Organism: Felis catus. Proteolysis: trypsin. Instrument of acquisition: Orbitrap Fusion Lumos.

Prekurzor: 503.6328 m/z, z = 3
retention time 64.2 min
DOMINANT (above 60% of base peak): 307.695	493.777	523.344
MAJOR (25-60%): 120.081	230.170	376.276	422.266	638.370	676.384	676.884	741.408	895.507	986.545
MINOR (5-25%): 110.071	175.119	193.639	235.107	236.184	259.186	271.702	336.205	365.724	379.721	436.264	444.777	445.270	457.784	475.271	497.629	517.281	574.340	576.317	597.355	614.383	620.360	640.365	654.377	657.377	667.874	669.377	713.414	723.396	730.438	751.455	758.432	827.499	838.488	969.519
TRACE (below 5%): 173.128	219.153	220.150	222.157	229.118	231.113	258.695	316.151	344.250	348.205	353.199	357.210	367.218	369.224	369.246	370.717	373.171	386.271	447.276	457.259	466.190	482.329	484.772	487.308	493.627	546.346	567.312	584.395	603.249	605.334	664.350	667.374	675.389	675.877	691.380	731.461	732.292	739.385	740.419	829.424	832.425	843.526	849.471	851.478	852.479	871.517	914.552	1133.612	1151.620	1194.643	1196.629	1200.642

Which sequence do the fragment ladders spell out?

The 3+ precursor at m/z 503.6328 corresponds to a neutral mass of 1507.877 Da.

y ions, from the C-terminus, starting at water plus a proton (19.018):
y1 376.276: +357.258 = K(+229.16)
y2 523.344: +147.068 = F
y3 638.370: +115.026 = D
y4 751.455: +113.085 = L/I
y5 838.488: +87.033 = S
y6 895.507: +57.019 = G
From the last y ion to the intact peptide (MH+): 613.38 = an open gap

b series | from N-terminus | start H+ (1.007):
b1 386.271: +385.264 = R with the terminal +229.16
b3 614.383: +228.112 = possibly D + L/I, or E + V, or M + P (order not shown)
b5 758.432: +144.049 = possibly G + S (order not shown)
b6 871.517: +113.085 = L/I
b7 986.545: +115.028 = D
b8 1133.612: +147.067 = F
Step from the final b ion to the whole peptide (MH+ - H2O): 357.26 = K(+229.16)

Result: [TMT6plex]-R(228.112 Da)GSLDFK[TMT6plex], incomplete where a mass is shown. Mass does not tell L from I, so L stands for either.

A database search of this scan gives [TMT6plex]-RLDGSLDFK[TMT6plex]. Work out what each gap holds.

228.112: LD, 228.111 by calculation
Its calculated mass is 1507.876 Da, and the precursor gives 1507.877.

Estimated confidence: firm
Peak labels: y1 +K[TMT6plex] (376.276), y2 +F (523.344), y3 +D (638.370), y4 +L (751.455), y5 +S (838.488), y6 +G (895.507), b1 +[TMT6plex]-R (386.271), b1^2 (193.639), b3 +LD (614.383), b3^2 (307.695), b4^2 +G (336.205), b5 +S (758.432), b5^2 (379.721), b6 +L (871.517), b6^2 (436.264), b7 +D (986.545), b7^2 (493.777), b8 +F (1133.612), b8^2 (567.312), y3-H2O (620.360), b2-NH3 (482.329), b3-NH3 (597.355), b4-NH3 (654.377), b5-H2O (740.419), b5-NH3 (741.408), b5-H2O^2 (370.717), b7-NH3 (969.519), b7-H2O^2 (484.772), a5 (730.438), a6 (843.526), p-H2O^3 (497.629), internal LD (229.118), internal SLD (316.151), internal LDGS (373.171), imm(F) (120.081), whole tag (230.170)